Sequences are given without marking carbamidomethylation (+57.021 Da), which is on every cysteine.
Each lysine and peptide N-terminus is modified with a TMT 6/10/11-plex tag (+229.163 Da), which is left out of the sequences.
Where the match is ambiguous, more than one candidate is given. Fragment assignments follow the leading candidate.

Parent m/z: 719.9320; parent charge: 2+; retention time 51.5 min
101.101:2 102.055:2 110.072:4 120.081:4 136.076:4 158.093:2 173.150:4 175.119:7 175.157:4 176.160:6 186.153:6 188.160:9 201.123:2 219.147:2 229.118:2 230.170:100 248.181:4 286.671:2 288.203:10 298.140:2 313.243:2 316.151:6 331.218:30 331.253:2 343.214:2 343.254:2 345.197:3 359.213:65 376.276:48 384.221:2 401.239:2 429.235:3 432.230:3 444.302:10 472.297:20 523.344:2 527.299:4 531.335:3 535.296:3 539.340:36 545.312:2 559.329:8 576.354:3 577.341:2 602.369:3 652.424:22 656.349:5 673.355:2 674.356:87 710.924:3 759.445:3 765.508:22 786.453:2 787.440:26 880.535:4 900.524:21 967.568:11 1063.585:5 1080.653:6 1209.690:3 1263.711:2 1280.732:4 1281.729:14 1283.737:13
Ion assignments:
y1: 376.276
y2: 539.340
y3: 652.424
y4: 765.508
y5: 880.535
y6: 967.568
y7: 1080.653
b1: 359.213
b2: 472.297
b3: 559.329
b4: 674.356
b5: 787.440
b6: 900.524
b7: 1063.585
b4-H2O: 656.349
a1: 331.218
a2: 444.302
a3: 531.335
a5: 759.445
precursor-H2O²⁺: 710.924
internal IS: 201.123
internal DI: 229.118
internal ISD-H2O: 298.140
internal ISD: 316.151
internal ISDI: 429.235
immonium Y: 136.076
cleaved tag: 230.170
Peptide candidates:
1) Q[Deamidated]ISDILYK (99%)
Monoisotopic mass: 1437.8485 Da
Bond coverage: 7 of 7
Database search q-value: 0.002
Protein match: Nebulin (Neb, A0A571BF58)
Position in protein: 6229-6236
Protein's organism: Mus musculus
Residues whose order the peaks leave open: none

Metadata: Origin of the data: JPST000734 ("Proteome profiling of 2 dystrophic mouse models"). Sample origin: Mus musculus. Experimental condition: strain: C57BL/6 background; material: tibialis anterior muscle; health: mixed: healthy and Duchenne muscular dystrophy models; time: 16 weeks of age; multiplexed genotypes: wild type, mdx, mdx52 (3 mice each); fraction: IEF fraction 35. Peptides were generated by digestion with trypsin. Setup: Q Exactive, HCD.